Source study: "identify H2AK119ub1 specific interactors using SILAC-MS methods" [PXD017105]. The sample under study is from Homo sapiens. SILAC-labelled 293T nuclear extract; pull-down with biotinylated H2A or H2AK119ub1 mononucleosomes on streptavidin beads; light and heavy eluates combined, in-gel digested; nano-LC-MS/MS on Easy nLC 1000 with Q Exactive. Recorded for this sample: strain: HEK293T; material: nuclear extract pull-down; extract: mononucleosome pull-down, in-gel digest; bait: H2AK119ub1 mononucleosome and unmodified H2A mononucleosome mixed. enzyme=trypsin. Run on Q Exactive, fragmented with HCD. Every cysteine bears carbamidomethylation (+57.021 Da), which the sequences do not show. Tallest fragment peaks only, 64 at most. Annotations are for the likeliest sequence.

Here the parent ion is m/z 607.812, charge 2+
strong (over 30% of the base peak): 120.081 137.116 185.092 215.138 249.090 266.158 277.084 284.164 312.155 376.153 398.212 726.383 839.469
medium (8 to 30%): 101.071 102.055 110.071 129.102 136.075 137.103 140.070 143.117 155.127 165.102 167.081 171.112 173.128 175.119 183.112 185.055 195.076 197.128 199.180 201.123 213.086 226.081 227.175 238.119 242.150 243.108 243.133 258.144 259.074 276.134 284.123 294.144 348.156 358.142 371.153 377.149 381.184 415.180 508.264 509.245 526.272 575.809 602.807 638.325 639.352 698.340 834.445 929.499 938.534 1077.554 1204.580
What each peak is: 101.071: immonium Q, 102.055: immonium E, 137.116: y1-H2O, 155.127: y1, 173.128: int. IS-CO, 183.112: int. IS-H2O, 201.123: int. IS, 213.086: b2-CH4SO, 242.150: int. LQ, 243.108: int. QN, 249.090: a2, 259.074: b2-H2O, 266.158: y2-H2O, 277.084: b2, 312.155: b3-CH4SO, 348.156: a3, 358.142: b3-H2O, 376.153: b3, 381.184: y3-NH3, 398.212: y3, 508.264: y4-H2O, 509.245: y4-NH3, 526.272: y4, 575.809: prec-CH4SO²⁺, 639.352: y5, 726.383: y6, 839.469: y7, 938.534: y8
Matches:
  M(+15.99)EVISLQNEK(+8.01), probability 99%
Modified residues: oxidation on M1 and a heavy SILAC label on K10 | Calculated mass: 1213.6104 Da | Backbone bonds with an ion: 7 of 9 | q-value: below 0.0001 | Species: Homo sapiens